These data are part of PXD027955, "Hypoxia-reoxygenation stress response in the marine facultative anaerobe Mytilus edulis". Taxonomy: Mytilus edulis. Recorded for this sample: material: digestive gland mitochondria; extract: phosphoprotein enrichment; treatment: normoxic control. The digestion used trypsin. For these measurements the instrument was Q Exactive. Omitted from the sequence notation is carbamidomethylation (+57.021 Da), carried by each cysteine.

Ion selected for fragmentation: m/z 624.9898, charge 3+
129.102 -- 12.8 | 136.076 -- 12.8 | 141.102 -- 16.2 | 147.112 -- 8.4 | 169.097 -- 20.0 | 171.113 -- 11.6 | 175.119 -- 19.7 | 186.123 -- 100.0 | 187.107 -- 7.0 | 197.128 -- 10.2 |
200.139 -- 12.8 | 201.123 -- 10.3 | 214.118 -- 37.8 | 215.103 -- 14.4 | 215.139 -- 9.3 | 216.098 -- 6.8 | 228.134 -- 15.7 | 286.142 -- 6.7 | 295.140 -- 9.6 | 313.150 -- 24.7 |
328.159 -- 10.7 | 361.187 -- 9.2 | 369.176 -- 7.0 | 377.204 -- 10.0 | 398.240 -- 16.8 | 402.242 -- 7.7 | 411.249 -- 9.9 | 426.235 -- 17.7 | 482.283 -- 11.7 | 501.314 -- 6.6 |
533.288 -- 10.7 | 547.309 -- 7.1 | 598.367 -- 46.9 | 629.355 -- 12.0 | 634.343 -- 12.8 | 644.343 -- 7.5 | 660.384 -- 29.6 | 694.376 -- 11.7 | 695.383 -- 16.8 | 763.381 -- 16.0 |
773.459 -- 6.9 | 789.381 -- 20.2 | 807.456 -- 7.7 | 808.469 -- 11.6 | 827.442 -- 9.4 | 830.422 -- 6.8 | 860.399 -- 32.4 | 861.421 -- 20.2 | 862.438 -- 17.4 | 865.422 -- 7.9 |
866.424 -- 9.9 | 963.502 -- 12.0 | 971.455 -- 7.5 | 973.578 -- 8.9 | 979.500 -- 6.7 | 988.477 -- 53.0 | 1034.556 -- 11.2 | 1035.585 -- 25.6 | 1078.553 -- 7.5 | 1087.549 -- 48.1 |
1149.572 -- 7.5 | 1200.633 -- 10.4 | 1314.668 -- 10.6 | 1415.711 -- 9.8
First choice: NVFPTNIVQACFAHVR
Match confidence: 99%
Not ruled out: none in contention
Formula: C84H129N25O22S; Bonds covered: 12 of 15; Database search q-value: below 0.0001; Species: Mytilus edulis; Precursor neutral mass: 1871.948 Da; Residues the ladder does not order: N1-V2, Q9-A10, H14-V15
Assignments:
  175.119 y1
  411.249 y3
  482.283 y4
  629.355 y5
  789.381 y6
  988.477 y8
  1087.549 y9
  1200.633 y10
  1314.668 y11
  1415.711 y12
  830.422 y14++
  214.118 b2
  361.187 b3
  971.455 y8-NH3
  186.123 a2
  295.140 internal PTN-H2O
  313.150 internal PTN
  426.235 internal PTNI
Looks chimeric with: NVNLIFAVTEK/2 at m/z 624.35, with y1 147.112, b3 328.159, y3 377.204, y5 547.309, y6 694.376, y7 807.456